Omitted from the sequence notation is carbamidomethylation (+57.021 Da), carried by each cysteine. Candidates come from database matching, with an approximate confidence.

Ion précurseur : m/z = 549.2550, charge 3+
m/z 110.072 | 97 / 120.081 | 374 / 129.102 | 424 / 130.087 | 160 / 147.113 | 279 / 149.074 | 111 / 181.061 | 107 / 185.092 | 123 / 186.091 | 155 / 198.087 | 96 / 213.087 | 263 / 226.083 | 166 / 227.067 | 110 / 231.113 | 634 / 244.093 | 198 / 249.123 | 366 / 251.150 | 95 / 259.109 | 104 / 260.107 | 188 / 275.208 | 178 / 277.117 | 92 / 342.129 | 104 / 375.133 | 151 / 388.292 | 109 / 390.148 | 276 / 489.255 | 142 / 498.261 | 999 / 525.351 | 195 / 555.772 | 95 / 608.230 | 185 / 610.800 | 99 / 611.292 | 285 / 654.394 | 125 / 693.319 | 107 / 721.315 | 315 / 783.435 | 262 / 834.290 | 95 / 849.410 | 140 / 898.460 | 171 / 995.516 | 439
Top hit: EFMQDPDEEHLKK (prob. 99%)
Theoretical neutral mass: 1644.7454 Da | Share of listed intensity explained: 80% | Bond coverage: 10 of 12 | Protein match: PDZ and LIM domain protein 7 (PDLIM7, Q9NR12) | Protein's organism: Homo sapiens | Residues the ladder does not order: E1-F2, M3-Q4
Peak identities: 110.072 is imm H | 120.081 is imm F | 129.102 is y1-H2O | 130.087 is y1-NH3 | 147.113 is y1 | 185.092 is DP-CO internal | 213.087 is DP internal | 244.093 is QD internal | 249.123 is a2 | 251.150 is HL internal | 259.109 is b2-H2O | 260.107 is MQ internal | 275.208 is y2 | 277.117 is b2 | 342.129 is PDE internal | 375.133 is MQD internal | 388.292 is y3 | 390.148 is b3-H2O | 489.255 is y8-H2O^2 | 498.261 is y8^2 | 525.351 is y4 | 555.772 is y9^2 | 608.230 is PDEEH internal | 610.800 is y10-H2O^2 | 611.292 is y10-NH3^2 | 654.394 is y5 | 721.315 is PDEEHL internal | 783.435 is y6 | 898.460 is y7 | 995.516 is y8

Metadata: Organism(s): Homo sapiens. Peptide fragmentation: HCD.